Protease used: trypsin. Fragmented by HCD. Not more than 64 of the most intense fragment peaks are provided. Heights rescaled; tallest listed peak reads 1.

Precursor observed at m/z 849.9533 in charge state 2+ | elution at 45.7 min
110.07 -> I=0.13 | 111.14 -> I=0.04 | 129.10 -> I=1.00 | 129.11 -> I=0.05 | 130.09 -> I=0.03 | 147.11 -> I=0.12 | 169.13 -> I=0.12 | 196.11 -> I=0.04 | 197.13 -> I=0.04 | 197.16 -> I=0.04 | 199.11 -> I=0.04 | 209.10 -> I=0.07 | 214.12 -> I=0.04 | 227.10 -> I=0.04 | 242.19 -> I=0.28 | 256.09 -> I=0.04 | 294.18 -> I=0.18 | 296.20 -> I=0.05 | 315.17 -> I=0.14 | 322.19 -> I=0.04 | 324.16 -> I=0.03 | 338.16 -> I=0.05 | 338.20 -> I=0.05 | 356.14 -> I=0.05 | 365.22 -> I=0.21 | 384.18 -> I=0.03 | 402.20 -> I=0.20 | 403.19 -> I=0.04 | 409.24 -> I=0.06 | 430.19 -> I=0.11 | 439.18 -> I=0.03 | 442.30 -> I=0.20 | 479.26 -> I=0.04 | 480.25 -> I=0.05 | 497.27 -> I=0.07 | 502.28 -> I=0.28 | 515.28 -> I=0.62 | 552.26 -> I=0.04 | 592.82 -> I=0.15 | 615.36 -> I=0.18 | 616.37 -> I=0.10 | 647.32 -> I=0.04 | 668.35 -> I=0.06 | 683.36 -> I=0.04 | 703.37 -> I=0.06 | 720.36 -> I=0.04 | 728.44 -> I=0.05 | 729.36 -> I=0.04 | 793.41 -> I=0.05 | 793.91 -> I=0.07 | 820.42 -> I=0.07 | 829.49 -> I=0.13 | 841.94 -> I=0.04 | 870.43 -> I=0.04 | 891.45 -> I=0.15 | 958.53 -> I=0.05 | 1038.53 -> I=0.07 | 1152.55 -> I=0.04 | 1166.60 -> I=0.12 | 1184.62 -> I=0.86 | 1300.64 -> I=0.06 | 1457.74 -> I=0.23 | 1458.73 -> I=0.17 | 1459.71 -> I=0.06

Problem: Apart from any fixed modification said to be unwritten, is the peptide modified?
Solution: No, none.

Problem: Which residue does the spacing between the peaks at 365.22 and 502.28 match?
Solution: A difference of 137.06 is observed; it matches histidine (H), residue mass 137.06.

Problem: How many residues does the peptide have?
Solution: It has 15 residues.

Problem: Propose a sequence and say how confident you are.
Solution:
* LKGTDPEETILHAFK - near certain

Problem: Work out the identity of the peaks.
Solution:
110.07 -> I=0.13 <imm. H> | 111.14 -> I=0.04 <?> | 129.10 -> I=1.00 <y_1-H2O> | 129.11 -> I=0.05 <?> | 130.09 -> I=0.03 <y_1-NH3> | 147.11 -> I=0.12 <y_1> | 169.13 -> I=0.12 <?> | 196.11 -> I=0.04 <?> | 197.13 -> I=0.04 <?> | 197.16 -> I=0.04 <?> | 199.11 -> I=0.04 <internal-PE-CO> | 209.10 -> I=0.07 <internal-HA> | 214.12 -> I=0.04 <?> | 227.10 -> I=0.04 <internal-PE> | 242.19 -> I=0.28 <b_2> | 256.09 -> I=0.04 <?> | 294.18 -> I=0.18 <y_2> | 296.20 -> I=0.05 <?> | 315.17 -> I=0.14 <?> | 322.19 -> I=0.04 <internal-LHA> | 324.16 -> I=0.03 <?> | 338.16 -> I=0.05 <?> | 338.20 -> I=0.05 <?> | 356.14 -> I=0.05 <internal-PEE> | 365.22 -> I=0.21 <y_3> | 384.18 -> I=0.03 <?> | 402.20 -> I=0.20 <internal-KGTD> | 403.19 -> I=0.04 <?> | 409.24 -> I=0.06 <?> | 430.19 -> I=0.11 <?> | 439.18 -> I=0.03 <?> | 442.30 -> I=0.20 <?> | 479.26 -> I=0.04 <?> | 480.25 -> I=0.05 <?> | 497.27 -> I=0.07 <b_5-H2O> | 502.28 -> I=0.28 <y_4> | 515.28 -> I=0.62 <b_5> | 552.26 -> I=0.04 <?> | 592.82 -> I=0.15 <y_10^2+> | 615.36 -> I=0.18 <y_5> | 616.37 -> I=0.10 <?> | 647.32 -> I=0.04 <?> | 668.35 -> I=0.06 <?> | 683.36 -> I=0.04 <internal-PEETIL> | 703.37 -> I=0.06 <b_13^2+> | 720.36 -> I=0.04 <y_13-H2O^2+> | 728.44 -> I=0.05 <y_6> | 729.36 -> I=0.04 <y_13^2+> | 793.41 -> I=0.05 <y_14^2+> | 793.91 -> I=0.07 <y_14^2+ isotope> | 820.42 -> I=0.07 <?> | 829.49 -> I=0.13 <y_7> | 841.94 -> I=0.04 <?> | 870.43 -> I=0.04 <b_8> | 891.45 -> I=0.15 <?> | 958.53 -> I=0.05 <y_8> | 1038.53 -> I=0.07 <?> | 1152.55 -> I=0.04 <?> | 1166.60 -> I=0.12 <y_10-H2O> | 1184.62 -> I=0.86 <y_10> | 1300.64 -> I=0.06 <?> | 1457.74 -> I=0.23 <?> | 1458.73 -> I=0.17 <?> | 1459.71 -> I=0.06 <?>

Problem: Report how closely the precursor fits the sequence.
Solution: -4.0 ppm, based on a calculated m/z of 849.9567.

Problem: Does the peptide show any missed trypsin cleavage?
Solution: Yes, 1: after K2.

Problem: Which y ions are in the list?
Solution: y1, y2, y3, y4, y5, y6, y7, y8, y10, y13 and y14.

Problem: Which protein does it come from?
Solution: Myosin regulatory light chain 10 (MYL10, Q9BUA6), residues 150 to 164.